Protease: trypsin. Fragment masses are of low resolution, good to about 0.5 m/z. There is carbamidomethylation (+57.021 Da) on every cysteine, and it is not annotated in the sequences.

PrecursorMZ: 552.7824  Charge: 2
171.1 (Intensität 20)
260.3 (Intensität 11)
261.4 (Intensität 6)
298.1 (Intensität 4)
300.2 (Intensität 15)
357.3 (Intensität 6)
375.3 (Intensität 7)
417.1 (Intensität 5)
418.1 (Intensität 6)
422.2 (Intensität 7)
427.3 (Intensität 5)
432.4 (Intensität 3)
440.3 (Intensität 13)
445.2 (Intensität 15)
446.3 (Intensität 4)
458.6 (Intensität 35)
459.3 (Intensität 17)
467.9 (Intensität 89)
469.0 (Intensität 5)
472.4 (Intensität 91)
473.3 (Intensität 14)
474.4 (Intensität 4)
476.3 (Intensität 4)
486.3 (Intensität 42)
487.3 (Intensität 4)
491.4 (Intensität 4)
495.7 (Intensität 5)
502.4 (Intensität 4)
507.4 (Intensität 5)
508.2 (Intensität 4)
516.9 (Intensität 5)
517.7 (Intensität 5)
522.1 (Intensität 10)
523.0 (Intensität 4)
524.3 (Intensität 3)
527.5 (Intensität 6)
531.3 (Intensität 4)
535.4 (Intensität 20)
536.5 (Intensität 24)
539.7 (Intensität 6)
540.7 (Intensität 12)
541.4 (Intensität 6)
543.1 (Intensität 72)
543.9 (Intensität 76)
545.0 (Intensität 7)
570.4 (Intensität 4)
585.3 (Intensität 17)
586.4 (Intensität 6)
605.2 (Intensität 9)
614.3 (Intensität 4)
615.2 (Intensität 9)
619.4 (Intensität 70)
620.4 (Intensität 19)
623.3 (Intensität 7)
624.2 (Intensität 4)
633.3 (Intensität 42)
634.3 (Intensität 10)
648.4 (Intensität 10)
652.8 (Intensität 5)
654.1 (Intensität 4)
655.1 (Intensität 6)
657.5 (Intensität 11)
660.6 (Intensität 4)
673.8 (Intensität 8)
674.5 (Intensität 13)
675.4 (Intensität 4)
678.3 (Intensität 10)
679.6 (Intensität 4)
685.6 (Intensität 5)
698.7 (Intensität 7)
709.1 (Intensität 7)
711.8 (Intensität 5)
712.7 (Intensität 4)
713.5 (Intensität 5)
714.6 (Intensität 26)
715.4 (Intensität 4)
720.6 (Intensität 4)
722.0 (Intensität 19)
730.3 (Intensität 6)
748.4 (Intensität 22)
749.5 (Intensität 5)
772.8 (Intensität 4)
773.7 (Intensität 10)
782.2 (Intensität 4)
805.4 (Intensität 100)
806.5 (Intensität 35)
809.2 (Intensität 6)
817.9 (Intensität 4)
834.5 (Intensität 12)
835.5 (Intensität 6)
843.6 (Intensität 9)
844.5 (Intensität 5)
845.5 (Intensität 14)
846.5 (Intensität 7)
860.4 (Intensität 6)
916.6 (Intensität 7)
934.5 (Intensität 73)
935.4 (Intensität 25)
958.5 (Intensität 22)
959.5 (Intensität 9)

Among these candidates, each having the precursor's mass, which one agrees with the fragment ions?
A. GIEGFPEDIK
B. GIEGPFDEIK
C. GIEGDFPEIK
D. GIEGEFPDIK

D; GIEGEFPDIK. Matched b and y fragment ions: 13 for A, 11 for B, 15 for C and 17 for D.

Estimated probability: 0.99
Peak assignments:
mz,ion
260.3,y2
375.3,y3
472.4,y4
619.4,y5
748.4,y6
805.4,y7
934.5,y8
467.9,y8(2+)
171.1,b2
300.2,b3
486.3,b5
633.3,b6
845.5,b8
958.5,b9
916.6,y8-H2O
543.9,p-H2O(2+)
473.3,y4 13C
487.3,b5 13C
620.4,y5 13C
634.3,b6 13C
749.5,y6 13C
806.5,y7 13C
846.5,b8 13C
935.4,y8 13C
959.5,b9 13C